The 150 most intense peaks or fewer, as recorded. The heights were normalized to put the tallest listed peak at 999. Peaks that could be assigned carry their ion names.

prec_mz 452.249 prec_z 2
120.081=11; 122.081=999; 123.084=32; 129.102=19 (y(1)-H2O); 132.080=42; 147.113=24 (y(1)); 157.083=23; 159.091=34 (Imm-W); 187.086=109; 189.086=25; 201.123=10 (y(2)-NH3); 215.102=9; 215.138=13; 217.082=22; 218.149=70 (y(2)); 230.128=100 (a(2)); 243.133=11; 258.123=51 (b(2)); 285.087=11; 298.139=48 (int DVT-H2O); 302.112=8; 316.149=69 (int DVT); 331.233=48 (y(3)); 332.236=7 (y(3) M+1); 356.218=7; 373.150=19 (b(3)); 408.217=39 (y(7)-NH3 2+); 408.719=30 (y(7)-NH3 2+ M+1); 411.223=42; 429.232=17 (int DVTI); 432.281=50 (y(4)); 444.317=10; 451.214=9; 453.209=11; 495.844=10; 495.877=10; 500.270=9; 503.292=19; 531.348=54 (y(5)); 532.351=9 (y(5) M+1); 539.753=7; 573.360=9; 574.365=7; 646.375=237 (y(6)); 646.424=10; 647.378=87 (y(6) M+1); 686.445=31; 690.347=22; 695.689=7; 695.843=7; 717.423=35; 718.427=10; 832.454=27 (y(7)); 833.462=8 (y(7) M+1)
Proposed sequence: AWDVTIAK - 99%
PTMs: none | Chemical formula: C42H66N10O12 | Intensity explained: 40% | From protein: 26S protease regulatory subunit 6B (SS50377_14963, V6LML0) | Position in protein: 390-397 | Taxon: Spironucleus salmonicida | Order not shown by the fragments: none

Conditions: Sample origin: Spironucleus salmonicida. Native anti-HA co-immunoprecipitation from wild-type and HA-CHC transgenic S. salmonicida trophozoites without cross-linking; SDS-PAGE, Instant blue staining, in-gel trypsin digestion; label-free LC-MS/MS on Orbitrap Fusion Lumos; Scaffold spectral-count filtering. Experimental condition: extract: native anti-HA co-immunoprecipitation eluate. The proteins had been digested by trypsin. The instrument was Orbitrap Fusion Lumos.